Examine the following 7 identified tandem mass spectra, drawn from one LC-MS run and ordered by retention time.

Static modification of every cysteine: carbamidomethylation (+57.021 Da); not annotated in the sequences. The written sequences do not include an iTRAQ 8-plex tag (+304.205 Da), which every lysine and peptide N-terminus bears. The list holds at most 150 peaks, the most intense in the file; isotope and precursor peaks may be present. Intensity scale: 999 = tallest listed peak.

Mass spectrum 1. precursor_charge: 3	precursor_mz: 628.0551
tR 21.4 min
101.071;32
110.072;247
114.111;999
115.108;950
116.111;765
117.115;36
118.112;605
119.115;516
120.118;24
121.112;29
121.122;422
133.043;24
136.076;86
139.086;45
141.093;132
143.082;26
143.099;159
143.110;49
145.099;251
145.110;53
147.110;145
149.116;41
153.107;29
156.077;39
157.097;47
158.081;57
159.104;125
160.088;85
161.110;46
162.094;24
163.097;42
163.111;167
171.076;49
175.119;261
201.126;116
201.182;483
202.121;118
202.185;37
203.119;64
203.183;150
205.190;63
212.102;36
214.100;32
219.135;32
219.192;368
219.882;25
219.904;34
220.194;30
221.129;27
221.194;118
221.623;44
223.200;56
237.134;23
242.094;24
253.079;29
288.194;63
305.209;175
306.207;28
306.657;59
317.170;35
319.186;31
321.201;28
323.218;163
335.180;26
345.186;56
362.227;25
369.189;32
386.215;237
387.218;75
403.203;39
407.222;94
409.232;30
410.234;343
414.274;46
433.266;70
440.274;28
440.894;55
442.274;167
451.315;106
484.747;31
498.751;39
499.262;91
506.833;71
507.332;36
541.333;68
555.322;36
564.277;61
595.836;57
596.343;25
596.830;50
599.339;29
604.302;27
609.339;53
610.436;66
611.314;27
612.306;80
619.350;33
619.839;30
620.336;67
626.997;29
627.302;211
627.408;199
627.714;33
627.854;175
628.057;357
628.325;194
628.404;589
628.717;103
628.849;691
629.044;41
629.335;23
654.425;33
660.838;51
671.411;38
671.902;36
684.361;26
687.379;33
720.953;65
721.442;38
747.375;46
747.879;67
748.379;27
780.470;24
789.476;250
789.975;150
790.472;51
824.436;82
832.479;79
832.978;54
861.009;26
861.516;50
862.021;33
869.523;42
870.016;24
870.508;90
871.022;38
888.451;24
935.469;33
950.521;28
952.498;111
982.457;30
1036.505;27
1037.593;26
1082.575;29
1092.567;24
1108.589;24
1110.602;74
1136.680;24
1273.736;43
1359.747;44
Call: HVLTDKEK (confidence 0.90)
Modified residues: only the fixed ones
Molecular formula: C63[13C]21H144N21[15N]3O23
Calculated mass: 1881.1452 Da
Bonds covered: 5 of 7
Observed mass: 1881.143 Da
Assigned peaks: 114.111 reporter ion; 115.108 reporter ion; 116.111 reporter ion; 118.112 reporter ion; 119.115 reporter ion; 121.122 reporter ion; 628.057 prec(3+); 110.072 imm(H); 442.274 b1; 451.315 y1; 870.508 b5; 506.833 y3(2+); 541.333 b2; 720.953 y7(2+); 414.274 a1; 671.411 y6(2+); 507.332 y3(2+) M+1; 117.115 reporter ion; 654.425 b3; 121.112 reporter ion; 120.118 reporter ion

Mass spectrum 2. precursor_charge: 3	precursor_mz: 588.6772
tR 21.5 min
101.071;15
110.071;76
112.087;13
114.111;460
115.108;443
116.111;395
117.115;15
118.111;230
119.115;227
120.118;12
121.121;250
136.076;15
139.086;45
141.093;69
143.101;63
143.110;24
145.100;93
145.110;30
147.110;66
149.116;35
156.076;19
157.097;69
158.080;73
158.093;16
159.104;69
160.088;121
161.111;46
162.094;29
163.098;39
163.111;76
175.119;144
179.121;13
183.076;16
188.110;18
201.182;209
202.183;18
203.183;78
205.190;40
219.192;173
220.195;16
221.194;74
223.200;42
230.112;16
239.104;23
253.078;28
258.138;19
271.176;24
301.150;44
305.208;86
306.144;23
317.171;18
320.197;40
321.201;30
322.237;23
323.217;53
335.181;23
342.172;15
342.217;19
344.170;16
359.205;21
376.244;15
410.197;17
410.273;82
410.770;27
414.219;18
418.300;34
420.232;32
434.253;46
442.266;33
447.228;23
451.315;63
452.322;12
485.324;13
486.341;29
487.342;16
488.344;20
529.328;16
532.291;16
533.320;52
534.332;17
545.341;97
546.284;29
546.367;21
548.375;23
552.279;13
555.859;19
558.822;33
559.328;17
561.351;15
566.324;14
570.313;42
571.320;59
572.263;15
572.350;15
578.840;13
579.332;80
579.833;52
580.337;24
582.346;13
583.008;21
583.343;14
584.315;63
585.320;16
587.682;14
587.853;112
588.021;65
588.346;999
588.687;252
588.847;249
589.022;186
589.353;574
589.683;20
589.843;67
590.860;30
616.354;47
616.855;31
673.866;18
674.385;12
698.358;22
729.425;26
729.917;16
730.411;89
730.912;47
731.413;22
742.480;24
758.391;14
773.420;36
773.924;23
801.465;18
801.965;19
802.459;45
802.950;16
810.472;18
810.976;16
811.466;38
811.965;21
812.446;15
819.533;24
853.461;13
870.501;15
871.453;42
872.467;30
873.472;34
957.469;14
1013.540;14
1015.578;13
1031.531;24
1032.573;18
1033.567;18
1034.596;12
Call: LDTKNPGAPSR (confidence 0.90)
Modified residues: only the fixed ones
Molecular formula: C62[13C]14H130N22[15N]2O23
Calculated mass: 1763.0151 Da
Bonds covered: 6 of 10
Observed mass: 1763.010 Da
Assigned peaks: 114.111 reporter ion; 115.108 reporter ion; 116.111 reporter ion; 121.121 reporter ion; 118.111 reporter ion; 119.115 reporter ion; 175.119 y1; 584.315 y6; 533.320 b2; 616.354 y9(2+); 418.300 b1; 616.855 y9(2+) M+1; 590.860 b5(2+); 698.358 y7; 359.205 y3; 583.008 prec-17(3+); 673.866 y10(2+); 585.320 y6 M+1; 158.093 y1-17; 342.172 y3-17; 117.115 reporter ion; 583.343 prec-17(3+) M+1; 582.346 b5-17(2+); 112.087 imm(R-17); 120.118 reporter ion

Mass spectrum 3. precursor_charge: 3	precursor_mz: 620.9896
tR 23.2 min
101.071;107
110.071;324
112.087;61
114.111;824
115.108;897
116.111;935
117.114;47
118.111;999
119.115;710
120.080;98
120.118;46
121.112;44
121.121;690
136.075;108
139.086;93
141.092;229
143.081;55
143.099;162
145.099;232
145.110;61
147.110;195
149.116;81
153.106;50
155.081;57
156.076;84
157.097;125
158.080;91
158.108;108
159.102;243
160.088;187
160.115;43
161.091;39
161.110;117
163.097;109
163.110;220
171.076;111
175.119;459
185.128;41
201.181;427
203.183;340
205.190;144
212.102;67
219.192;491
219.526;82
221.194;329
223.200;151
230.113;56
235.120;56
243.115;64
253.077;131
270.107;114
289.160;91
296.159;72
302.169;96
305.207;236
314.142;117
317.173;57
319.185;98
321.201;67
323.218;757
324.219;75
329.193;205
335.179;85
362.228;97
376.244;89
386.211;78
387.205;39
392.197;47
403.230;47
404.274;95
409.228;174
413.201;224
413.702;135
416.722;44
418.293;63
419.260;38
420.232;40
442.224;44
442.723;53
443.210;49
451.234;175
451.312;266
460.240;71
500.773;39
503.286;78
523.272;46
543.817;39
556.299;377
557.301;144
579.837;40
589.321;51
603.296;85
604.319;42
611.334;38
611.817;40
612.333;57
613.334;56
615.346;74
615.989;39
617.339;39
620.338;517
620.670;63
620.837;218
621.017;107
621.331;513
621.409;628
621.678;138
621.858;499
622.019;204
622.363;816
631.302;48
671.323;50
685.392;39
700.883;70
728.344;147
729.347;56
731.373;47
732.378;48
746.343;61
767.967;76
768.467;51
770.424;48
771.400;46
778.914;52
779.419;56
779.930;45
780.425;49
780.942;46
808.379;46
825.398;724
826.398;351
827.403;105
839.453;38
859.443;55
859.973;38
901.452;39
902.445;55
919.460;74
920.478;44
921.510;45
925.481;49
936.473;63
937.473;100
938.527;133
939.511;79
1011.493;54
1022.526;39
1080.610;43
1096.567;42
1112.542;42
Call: QSTQTSVPGDFPHR (confidence 0.99)
Modified residues: only the fixed ones
Molecular formula: C73[13C]7H125N24[15N]O26
Calculated mass: 1859.9433 Da
Bonds covered: 8 of 13
Observed mass: 1859.947 Da
Assigned peaks: 118.111 reporter ion; 116.111 reporter ion; 115.108 reporter ion; 114.111 reporter ion; 825.398 y7; 119.115 reporter ion; 121.121 reporter ion; 175.119 y1; 556.299 y4; 826.398 y7 M+1; 110.071 imm(H); 413.201 y7(2+); 409.228 y3; 728.344 y6; 557.301 y4 M+1; 413.702 y7(2+) M+1; 270.107 internal PGD; 101.071 imm(Q); 827.403 y7 M+2; 112.087 imm(R-17); 729.347 y6 M+1; 1011.493 y9; 671.323 y5; 732.378 b4-17; 117.114 reporter ion; 120.118 reporter ion; 121.112 reporter ion; 1112.542 y10; 604.319 b3-17

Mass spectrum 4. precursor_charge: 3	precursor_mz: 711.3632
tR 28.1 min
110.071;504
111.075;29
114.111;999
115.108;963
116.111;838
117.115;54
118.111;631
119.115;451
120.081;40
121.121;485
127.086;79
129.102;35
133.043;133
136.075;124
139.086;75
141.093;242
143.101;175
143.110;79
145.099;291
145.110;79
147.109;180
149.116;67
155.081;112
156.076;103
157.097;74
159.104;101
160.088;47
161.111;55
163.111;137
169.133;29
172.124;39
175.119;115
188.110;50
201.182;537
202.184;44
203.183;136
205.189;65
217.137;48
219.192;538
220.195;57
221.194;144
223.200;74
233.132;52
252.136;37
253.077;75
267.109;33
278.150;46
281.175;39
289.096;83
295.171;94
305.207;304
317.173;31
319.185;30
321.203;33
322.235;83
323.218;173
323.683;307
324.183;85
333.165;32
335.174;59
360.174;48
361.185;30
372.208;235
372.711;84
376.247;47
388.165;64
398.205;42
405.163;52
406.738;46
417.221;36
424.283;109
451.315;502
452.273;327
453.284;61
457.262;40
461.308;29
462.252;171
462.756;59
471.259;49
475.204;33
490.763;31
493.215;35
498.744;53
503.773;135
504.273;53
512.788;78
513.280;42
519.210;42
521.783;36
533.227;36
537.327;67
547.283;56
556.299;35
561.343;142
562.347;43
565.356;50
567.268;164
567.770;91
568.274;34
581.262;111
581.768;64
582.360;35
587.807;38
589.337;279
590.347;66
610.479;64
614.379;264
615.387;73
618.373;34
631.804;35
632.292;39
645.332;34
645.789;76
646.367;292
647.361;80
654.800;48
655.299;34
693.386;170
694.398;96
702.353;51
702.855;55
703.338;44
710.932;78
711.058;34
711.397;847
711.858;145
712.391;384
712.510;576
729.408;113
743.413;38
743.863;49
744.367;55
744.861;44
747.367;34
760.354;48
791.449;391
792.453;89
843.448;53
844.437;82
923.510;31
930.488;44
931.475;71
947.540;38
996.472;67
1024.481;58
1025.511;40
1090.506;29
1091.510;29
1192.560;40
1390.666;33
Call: FHGPPTTCSNDYK (confidence 0.99)
Modified residues: only the fixed ones
Molecular formula: C80[13C]14H142N24[15N]2O28S
Calculated mass: 2131.0618 Da
Bonds covered: 11 of 12
Observed mass: 2131.068 Da
Assigned peaks: 114.111 reporter ion; 115.108 reporter ion; 711.397 y3-18; 116.111 reporter ion; 118.111 reporter ion; 110.071 imm(H); 451.315 y1; 121.121 reporter ion; 119.115 reporter ion; 452.273 b1; 323.683 b3(2+); 646.367 b3; 589.337 b2; 614.379 y2; 372.208 b4(2+); 462.252 b6-18(2+); 561.343 a2; 133.043 imm(C(cam)); 136.075 imm(Y); 729.408 y3; 424.283 a1; 295.171 b2(2+); 324.183 b3(2+) M+1; 372.711 b4(2+) M+1; 615.387 y2 M+1; 462.756 b6-18(2+) M+1; 744.367 y10(2+) M+1; 117.115 reporter ion; 843.448 y4; 743.863 y10(2+); 471.259 b6(2+); 930.488 y5; 562.347 a2 M+1; 743.413 b4; 252.136 internal GPP; 521.783 b7(2+); 618.373 a3; 923.510 b6-18; 111.075 imm(H) M+1; 1091.510 y6 M+1; 1090.506 y6

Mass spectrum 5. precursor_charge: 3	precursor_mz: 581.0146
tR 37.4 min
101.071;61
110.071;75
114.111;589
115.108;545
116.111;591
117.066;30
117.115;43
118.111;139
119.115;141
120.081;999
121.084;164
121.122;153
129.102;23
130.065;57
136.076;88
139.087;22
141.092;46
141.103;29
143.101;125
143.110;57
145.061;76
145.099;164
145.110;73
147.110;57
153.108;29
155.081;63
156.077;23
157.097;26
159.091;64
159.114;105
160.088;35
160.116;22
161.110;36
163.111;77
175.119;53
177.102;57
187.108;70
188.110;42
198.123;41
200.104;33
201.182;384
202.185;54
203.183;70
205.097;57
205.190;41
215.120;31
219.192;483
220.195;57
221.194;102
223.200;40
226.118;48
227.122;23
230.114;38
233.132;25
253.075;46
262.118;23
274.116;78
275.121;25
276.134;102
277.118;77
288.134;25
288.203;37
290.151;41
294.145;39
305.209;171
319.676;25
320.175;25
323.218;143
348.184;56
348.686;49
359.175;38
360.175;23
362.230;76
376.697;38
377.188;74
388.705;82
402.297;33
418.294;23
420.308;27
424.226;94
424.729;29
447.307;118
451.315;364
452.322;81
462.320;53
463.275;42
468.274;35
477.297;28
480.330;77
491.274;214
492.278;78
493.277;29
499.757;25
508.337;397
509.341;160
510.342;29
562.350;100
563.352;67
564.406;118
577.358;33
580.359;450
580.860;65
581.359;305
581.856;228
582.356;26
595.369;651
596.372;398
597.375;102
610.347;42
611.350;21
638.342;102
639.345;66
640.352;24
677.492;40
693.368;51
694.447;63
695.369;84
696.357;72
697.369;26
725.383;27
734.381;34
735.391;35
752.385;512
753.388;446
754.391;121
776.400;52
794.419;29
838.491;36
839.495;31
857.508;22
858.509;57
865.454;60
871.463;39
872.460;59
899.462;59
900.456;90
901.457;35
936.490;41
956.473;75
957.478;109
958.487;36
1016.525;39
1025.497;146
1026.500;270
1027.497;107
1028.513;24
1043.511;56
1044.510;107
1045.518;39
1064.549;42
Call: TASETAAQLLK (confidence 0.90)
Modified residues: only the fixed ones
Molecular formula: C62[13C]14H133N19[15N]2O24
Calculated mass: 1740.0243 Da
Bonds covered: 8 of 10
Observed mass: 1740.022 Da
Assigned peaks: 116.111 reporter ion; 114.111 reporter ion; 115.108 reporter ion; 451.315 y1; 305.209 intact tag; 121.122 reporter ion; 119.115 reporter ion; 118.111 reporter ion; 564.406 y2; 452.322 y1 M+1; 101.071 imm(Q); 865.454 b6; 776.400 b5-18; 693.368 b4; 117.115 reporter ion; 1064.549 b8; 936.490 b7; 677.492 y3; 794.419 b5; 477.297 b2

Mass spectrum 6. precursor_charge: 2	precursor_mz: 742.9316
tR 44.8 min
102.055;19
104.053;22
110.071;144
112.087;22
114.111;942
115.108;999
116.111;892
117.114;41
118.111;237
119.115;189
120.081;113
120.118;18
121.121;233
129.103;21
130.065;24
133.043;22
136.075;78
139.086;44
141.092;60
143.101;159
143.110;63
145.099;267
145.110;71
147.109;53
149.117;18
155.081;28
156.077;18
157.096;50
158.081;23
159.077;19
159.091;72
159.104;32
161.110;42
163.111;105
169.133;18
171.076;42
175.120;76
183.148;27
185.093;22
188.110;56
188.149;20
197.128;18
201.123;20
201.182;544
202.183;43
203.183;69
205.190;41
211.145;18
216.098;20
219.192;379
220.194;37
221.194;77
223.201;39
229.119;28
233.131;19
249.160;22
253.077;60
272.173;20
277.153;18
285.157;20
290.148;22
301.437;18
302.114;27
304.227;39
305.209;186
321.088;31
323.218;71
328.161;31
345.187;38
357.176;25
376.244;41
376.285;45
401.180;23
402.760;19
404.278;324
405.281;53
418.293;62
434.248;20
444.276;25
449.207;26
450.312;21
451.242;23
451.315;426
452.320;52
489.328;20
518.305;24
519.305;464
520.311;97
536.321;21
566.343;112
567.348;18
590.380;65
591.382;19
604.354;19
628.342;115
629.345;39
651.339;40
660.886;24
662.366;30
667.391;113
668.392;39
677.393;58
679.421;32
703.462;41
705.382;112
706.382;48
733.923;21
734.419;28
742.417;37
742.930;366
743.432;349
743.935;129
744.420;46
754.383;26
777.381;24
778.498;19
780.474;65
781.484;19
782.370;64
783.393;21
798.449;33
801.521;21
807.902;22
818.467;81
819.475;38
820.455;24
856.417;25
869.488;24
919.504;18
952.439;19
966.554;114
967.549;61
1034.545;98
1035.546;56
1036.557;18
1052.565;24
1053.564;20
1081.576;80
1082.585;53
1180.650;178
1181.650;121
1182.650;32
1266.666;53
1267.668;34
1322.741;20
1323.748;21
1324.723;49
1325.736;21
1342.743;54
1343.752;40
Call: VDWLTDK (confidence 0.99)
Modified residues: only the fixed ones
Molecular formula: C54[13C]14H109N15[15N]2O19
Calculated mass: 1483.8496 Da
Bonds covered: 6 of 6
Observed mass: 1483.849 Da
Assigned peaks: 115.108 reporter ion; 114.111 reporter ion; 116.111 reporter ion; 519.305 b2; 451.315 y1; 742.930 prec(2+); 743.432 prec(2+) M+1; 404.278 b1; 118.111 reporter ion; 121.121 reporter ion; 119.115 reporter ion; 305.209 intact tag; 743.935 prec(2+) M+2; 966.554 y5; 667.391 y3; 566.343 y2; 705.382 b3; 1034.545 b6; 520.311 b2 M+1; 818.467 b4; 1081.576 y6; 159.091 imm(W); 780.474 y4; 967.549 y5 M+1; 677.393 a3; 1035.546 b6 M+1; 405.281 b1 M+1; 1082.585 y6 M+1; 452.320 y1 M+1; 706.382 b3 M+1; 376.285 a1; 117.114 reporter ion; 668.392 y3 M+1; 819.475 b4 M+1; 734.419 prec-17(2+); 733.923 prec-18(2+); 781.484 y4 M+1; 567.348 y2 M+1; 919.504 b5; 120.118 reporter ion; 1036.557 b6 M+2

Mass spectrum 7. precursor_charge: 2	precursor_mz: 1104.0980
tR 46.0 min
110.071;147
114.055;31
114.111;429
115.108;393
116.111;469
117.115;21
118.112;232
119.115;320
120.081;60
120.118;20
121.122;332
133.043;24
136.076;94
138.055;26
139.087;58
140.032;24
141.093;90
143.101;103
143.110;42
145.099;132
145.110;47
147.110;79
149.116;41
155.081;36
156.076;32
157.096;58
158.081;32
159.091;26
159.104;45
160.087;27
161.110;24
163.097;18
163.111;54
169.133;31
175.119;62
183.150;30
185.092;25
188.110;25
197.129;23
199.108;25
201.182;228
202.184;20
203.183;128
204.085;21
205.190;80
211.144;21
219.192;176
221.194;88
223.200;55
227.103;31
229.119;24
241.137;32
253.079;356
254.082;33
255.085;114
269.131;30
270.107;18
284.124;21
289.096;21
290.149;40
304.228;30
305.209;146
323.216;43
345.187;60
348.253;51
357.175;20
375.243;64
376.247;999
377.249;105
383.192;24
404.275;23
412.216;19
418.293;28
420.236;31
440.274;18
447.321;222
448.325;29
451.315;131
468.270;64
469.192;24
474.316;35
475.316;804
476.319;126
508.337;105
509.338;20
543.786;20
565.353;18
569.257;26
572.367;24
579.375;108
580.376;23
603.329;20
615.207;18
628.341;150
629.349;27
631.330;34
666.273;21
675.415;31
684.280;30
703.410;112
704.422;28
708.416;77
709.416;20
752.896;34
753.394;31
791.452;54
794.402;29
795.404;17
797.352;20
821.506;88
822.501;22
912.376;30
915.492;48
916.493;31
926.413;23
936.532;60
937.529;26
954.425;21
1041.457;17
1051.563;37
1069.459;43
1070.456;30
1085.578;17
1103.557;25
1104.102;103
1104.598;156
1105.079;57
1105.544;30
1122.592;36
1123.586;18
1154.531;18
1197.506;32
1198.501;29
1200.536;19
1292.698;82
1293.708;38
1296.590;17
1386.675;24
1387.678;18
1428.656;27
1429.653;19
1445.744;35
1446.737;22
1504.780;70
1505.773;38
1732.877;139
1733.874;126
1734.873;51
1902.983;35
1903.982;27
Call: AVPMPDGLADDIEAGK (confidence 0.99)
Modified residues: only the fixed ones
Molecular formula: C82[13C]14H159N23[15N]2O31S
Calculated mass: 2206.1765 Da
Bonds covered: 13 of 15
Observed mass: 2206.181 Da
Assigned peaks: 376.247 b1; 475.316 b2; 116.111 reporter ion; 114.111 reporter ion; 115.108 reporter ion; 121.122 reporter ion; 119.115 reporter ion; 118.112 reporter ion; 447.321 a2; 1732.877 y14; 451.315 y1; 476.319 b2 M+1; 1733.874 y14 M+1; 703.410 b4; 579.375 y3; 377.249 b1 M+1; 508.337 y2; 821.506 y5; 1292.698 y10; 708.416 y4; 1504.780 y12; 936.532 y6; 1734.873 y14 M+2; 348.253 a1; 915.492 b6; 1293.708 y10 M+1; 1505.773 y12 M+1; 1051.563 y7; 1122.592 y8; 752.896 y12(2+); 169.133 internal VP-28; 753.394 y12(2+) M+1; 675.415 a4; 916.493 b6 M+1; 448.325 a2 M+1; 569.257 internal PDGLAD; 937.529 y6 M+1; 383.192 internal PDGL; 572.367 b3; 1386.675 b11; 229.119 internal DI; 580.376 y3 M+1; 197.129 internal VP; 117.115 reporter ion; 120.118 reporter ion; 357.175 internal DGLA; 509.338 y2 M+1; 709.416 y4 M+1; 1123.586 y8 M+1; 270.107 internal PDG; 1387.678 b11 M+1; 1085.578 b8

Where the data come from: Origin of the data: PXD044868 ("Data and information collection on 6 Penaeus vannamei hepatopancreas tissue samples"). Biological source: Penaeus vannamei. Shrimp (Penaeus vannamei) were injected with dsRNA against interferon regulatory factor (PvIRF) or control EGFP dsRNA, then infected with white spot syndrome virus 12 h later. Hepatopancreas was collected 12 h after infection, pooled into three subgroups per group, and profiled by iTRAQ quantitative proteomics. Sample details: material: hepatopancreas; treatment: white spot syndrome virus infection; time: 12 h post infection. Protein cleavage by trypsin. What were the spectra measured on? Q Exactive HF.